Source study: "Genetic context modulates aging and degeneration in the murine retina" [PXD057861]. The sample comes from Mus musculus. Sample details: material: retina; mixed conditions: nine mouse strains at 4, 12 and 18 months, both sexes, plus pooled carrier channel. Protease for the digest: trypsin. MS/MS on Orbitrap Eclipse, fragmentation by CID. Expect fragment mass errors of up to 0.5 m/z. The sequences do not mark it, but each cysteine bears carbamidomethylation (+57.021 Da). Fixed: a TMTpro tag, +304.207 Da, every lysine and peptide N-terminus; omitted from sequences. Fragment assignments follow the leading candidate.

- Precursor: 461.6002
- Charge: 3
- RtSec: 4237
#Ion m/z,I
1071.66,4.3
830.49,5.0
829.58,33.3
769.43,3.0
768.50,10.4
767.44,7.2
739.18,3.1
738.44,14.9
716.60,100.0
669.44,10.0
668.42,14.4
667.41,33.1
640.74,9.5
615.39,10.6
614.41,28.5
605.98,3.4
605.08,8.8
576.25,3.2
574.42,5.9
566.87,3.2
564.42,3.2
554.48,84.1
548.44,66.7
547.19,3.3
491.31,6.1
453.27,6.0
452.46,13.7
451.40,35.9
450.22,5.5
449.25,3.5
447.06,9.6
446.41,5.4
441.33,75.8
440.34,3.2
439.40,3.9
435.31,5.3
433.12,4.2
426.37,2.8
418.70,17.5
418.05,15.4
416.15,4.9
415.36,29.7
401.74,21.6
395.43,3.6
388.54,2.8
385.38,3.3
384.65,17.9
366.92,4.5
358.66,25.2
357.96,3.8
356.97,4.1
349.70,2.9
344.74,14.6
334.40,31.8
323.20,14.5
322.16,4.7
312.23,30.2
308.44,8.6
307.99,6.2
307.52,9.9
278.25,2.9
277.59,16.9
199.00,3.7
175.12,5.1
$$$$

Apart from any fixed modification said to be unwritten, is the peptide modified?
No.

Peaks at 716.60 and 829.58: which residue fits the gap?
It works out to 112.98, which fits leucine or isoleucine (L/I) (residue mass 113.08).

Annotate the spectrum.
716.60	b4
554.48	y4
441.33	y3
548.44	b2
829.58	b5
667.41	y5
334.40	y5++
312.23	y2
415.36	b5++
358.66	b4++
418.70	y7++
277.59	y4++
738.44	y6
668.42	y5 M+1
447.06	y8++
605.08	b8++
491.31	b1
175.12	y1
830.49	b5 M+1
1071.66	b7

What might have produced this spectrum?
WGPALLEHR [99%]

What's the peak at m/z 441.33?
Peak at m/z 441.33, assigned y3: the last 3 residues (EHR), charge 1+.

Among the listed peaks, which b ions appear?
b1, b2, b4, b5, b7 and b8.

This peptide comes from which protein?
Sodium- and chloride-dependent glycine transporter 1 (Slc6a9, P28571), residues 640 to 648.

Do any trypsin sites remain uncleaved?
The peptide contains none.